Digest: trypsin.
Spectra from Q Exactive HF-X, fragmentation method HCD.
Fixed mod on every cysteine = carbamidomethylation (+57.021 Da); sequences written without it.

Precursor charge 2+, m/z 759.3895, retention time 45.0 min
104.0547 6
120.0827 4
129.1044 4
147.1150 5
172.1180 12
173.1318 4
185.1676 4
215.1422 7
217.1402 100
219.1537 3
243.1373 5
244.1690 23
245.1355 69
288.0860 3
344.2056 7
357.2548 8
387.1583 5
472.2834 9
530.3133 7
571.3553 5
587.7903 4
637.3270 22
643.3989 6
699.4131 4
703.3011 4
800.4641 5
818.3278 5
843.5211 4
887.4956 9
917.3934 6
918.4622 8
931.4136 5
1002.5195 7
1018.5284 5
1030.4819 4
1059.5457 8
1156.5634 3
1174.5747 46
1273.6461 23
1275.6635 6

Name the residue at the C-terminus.
Lysine [K].

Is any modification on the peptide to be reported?
Yes. On the peptide: deamidation on N4.

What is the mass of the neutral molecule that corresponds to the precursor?
1516.764 Da, calculated as (m/z − 1.00728) × 2.

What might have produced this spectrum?
MIVN[+0.9840]GDSTQVDLPK - 99%

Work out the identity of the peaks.
217.1402 a2, 245.1355 b2, 1174.5747 y11, 244.1690 y2, 1273.6461 y12, 637.3270 y12^2, 887.4956 y8, 472.2834 y4, 357.2548 y3, 1059.5457 y10, 1002.5195 y9, 344.2056 b3, 104.0547 imm. M, 800.4641 y7, 571.3553 y5, 147.1150 y1, 387.1583 internal VN[+0.9840]GD, 129.1044 y1-H2O, 699.4131 y6, 587.7903 y11^2, 288.0860 internal N[+0.9840]GD, 1156.5634 y11-H2O

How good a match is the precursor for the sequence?
The calculated value is m/z 759.3794, and the resulting error is +13.3 ppm.

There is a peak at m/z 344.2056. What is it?
The peak at m/z 344.2056 is the ion b3, which here means the first 3 residues (MIV), charge 1+.

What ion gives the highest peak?
m/z: 217.1402 | Ion: a2 | Description: the first 2 residues (MI), charge 1+, minus CO

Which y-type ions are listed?
y1, y2, y3, y4, y5, y6, y7, y8, y9, y10, y11 and y12.